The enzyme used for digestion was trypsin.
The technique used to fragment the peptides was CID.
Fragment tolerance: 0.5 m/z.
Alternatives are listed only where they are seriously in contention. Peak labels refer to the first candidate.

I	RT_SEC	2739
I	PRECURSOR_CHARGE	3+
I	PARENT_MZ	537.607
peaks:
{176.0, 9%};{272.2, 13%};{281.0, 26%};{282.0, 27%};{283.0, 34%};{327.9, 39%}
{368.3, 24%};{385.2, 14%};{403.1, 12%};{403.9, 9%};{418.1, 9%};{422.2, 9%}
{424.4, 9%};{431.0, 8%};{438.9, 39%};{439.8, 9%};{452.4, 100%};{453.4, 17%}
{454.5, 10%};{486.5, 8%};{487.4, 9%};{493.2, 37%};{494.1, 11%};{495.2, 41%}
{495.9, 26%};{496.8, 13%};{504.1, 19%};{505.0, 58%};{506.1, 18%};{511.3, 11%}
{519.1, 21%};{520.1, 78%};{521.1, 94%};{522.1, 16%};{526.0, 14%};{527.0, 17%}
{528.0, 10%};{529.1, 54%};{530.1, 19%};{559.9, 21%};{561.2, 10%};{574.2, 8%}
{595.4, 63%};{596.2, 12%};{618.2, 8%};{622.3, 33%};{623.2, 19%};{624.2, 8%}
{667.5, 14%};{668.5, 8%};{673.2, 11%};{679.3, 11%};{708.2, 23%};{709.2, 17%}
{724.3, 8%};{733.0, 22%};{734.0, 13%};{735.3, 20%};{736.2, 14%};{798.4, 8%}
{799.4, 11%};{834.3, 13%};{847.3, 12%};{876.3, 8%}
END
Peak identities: y6 2+ 368.3, b7 2+ 403.1, y3 422.2, b8 2+ 438.9, y8 2+ 452.4, b9-H2O 2+ 486.5, y4 493.2, y4 isotope 494.1, b9 2+ 495.2, b10 2+ 559.9, b5-H2O 561.2, b11 2+ 595.4, y5 622.3, b6 708.2, b13 2+ 733.0, y6 735.3, b8 876.3
Top hit: TSKDFEPAIEAFQK (high, 99%)
Monoisotopic mass: 1609.7988 Da; Neutral mass: 1609.799 Da; Stretches of unproven order: T1-E6, F12-Q13